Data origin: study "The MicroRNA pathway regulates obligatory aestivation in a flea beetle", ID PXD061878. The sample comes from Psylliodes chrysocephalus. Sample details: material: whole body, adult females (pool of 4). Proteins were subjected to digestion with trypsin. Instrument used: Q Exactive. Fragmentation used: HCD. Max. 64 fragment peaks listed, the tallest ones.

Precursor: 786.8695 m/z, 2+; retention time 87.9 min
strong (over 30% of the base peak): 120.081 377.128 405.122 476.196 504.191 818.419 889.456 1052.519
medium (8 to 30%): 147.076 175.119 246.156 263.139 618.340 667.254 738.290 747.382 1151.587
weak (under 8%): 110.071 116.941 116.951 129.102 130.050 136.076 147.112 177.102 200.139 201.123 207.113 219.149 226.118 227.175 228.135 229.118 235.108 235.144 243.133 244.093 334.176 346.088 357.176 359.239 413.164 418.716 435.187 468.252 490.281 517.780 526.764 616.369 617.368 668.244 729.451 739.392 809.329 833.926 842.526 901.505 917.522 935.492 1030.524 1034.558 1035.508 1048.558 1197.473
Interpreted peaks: 175.119 is y1 +R, 246.156 is y2 +A, 359.239 is y3 +L, 490.281 is y4 +M, 618.340 is y5 +Q, 747.382 is y6 +E, 818.419 is y7 +A, 889.456 is y8 +A, 1052.519 is y9 +Y, 526.764 is y9^2+, 1151.587 is y10 +V, 1197.473 is b11-NH3, 207.113 is internal YA-CO, 235.108 is internal YA, 235.144 is internal VY-CO, 263.139 is internal VY, 334.176 is internal VYA, 435.187 is internal YAAE, 120.081 is immonium F, 136.076 is immonium Y
Possible peptides:
1. C(cam)GGFVYAAEQMLAR - almost certain
PTMs: carbamidomethylation on C1 | Theoretical neutral mass: 1571.7225 Da | Mass error: +1.3 ppm | Matched intensity: 52% | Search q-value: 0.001 | Order not shown by the fragments: C1-F4